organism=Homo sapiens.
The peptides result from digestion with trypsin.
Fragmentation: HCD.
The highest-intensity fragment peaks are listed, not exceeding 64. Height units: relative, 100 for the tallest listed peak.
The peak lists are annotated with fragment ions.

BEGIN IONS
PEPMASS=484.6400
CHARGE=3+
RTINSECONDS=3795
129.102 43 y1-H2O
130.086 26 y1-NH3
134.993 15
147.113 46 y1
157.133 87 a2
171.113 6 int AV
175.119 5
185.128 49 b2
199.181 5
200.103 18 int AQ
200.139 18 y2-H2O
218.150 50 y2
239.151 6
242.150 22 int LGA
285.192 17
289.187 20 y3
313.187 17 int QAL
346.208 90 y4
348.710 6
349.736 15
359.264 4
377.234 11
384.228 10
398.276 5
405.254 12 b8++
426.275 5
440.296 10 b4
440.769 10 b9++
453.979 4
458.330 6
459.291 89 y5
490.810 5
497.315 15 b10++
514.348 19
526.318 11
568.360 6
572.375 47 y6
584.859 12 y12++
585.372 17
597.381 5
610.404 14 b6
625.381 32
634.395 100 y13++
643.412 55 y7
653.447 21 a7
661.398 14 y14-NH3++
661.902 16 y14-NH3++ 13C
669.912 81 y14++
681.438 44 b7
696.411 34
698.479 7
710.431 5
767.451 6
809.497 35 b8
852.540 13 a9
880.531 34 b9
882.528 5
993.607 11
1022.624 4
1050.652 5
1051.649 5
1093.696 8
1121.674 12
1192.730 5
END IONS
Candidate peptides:
* LAVRLGAQALLGAAK - 99%
PTMs: none | Molecular formula: C65H118N20O17 | Intensity explained: 78% | Cleavages seen: 13 of 14 | From protein: Pyrroline-5-carboxylate reductase 1, mitochondrial (PYCR1, P32322) | Residues: 201-215 | Neutral mass: 1450.898 Da | Residues whose order the peaks leave open: L5-G6